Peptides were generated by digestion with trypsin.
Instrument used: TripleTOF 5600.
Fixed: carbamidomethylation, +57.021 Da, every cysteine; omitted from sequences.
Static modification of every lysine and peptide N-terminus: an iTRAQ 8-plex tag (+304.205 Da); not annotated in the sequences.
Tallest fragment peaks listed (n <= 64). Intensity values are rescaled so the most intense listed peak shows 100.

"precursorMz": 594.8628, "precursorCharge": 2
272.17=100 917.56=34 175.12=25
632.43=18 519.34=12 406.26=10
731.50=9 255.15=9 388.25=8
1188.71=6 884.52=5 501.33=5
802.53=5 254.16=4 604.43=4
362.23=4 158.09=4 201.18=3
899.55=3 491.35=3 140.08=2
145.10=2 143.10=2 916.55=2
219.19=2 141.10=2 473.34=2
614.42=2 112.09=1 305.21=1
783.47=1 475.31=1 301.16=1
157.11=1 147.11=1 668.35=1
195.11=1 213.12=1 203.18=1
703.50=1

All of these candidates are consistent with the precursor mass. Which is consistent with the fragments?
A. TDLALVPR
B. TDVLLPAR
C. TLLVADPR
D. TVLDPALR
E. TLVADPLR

C.

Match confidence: firm
Ions assigned: 175.12 = y1, 272.17 = y2, 783.47 = y7, 406.26 = b1, 519.34 = b2, 632.43 = b3, 731.50 = b4, 802.53 = b5, 917.56 = b6, 157.11 = y1-18, 158.09 = y1-17, 254.16 = y2-18, 255.15 = y2-17, 501.33 = b2-18, 614.42 = b3-18, 899.55 = b6-18, 491.35 = a2, 604.43 = a3, 1188.71 = parent, 112.09 = immonium R-17, 305.21 = intact tag